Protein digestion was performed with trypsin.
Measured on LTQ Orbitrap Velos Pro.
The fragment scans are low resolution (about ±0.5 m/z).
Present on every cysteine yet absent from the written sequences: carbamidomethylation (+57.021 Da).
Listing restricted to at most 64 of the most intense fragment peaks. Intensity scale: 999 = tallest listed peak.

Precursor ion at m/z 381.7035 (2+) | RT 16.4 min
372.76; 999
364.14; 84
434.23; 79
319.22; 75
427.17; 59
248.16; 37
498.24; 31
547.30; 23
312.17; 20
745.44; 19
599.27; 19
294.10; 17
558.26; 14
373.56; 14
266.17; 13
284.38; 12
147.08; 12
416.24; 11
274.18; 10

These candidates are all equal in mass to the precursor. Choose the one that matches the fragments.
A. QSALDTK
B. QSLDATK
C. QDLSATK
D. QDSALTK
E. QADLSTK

B, peptide QSLDATK. Matched b and y ions per candidate: 4 for A, 6 for B, 3 for C, 2 for D and 2 for E.

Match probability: 99%
Fragment ions: 372.76 prec-H2O 2+ | 434.23 y4 | 319.22 y3 | 427.17 b4-NH3 | 248.16 y2 | 498.24 b5-NH3 | 547.30 y5 | 312.17 b3-NH3 | 599.27 b6-NH3 | 147.08 y1